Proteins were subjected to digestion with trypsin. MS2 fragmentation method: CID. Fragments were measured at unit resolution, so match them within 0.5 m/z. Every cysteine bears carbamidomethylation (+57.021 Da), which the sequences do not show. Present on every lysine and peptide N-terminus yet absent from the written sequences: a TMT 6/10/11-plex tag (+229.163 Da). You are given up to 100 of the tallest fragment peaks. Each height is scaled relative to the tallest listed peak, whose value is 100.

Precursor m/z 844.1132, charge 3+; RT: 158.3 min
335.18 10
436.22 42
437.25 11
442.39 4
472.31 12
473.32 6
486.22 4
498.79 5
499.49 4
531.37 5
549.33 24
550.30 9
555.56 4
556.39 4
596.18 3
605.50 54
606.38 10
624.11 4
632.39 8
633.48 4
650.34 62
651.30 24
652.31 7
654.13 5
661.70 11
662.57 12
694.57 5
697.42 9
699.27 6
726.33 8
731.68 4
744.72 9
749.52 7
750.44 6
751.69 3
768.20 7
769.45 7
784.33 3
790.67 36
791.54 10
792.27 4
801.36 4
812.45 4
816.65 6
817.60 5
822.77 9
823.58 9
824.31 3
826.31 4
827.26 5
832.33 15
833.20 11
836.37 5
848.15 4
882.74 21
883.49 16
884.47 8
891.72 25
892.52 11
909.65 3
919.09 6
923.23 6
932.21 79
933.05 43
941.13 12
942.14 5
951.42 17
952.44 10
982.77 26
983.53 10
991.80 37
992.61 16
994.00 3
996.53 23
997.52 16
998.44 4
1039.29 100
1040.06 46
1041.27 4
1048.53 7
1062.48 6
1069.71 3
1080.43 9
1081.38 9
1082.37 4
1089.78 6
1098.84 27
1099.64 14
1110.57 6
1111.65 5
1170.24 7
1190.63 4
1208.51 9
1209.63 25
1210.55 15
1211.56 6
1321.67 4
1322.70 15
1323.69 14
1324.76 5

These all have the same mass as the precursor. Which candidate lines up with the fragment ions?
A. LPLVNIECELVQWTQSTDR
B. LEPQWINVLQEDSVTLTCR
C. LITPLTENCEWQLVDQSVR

B
b and y ions matched to peaks: 4 for A, 20 for B and 7 for C.

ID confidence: very high, 99%
Ions assigned:
y2: 335.18
y3: 436.22
y4: 549.33
y5: 650.34
y6: 749.52
y7: 836.37
y8: 951.42
y9: 1080.43
y10: 1208.51
y11: 1321.67
b2: 472.31
b4: 697.42
b5: 883.49
b6: 996.53
b7: 1110.57
b8: 1209.63
b9: 1322.70
b11++: 790.67
b13++: 891.72
b14++: 941.13
b15++: 991.80
b17++: 1098.84
y5-H2O: 632.39
y9-H2O: 1062.48
b14-H2O++: 932.21
b16-H2O++: 1039.29
y11++ or b9++: 661.70
y3 isotope: 437.25
y4 isotope: 550.30
y5-H2O isotope: 633.48
y5 isotope: 651.30
b5 isotope: 884.47
y8 isotope: 952.44
b6 isotope: 997.52
b7 isotope: 1111.65
b8 isotope: 1210.55
b9 isotope: 1323.69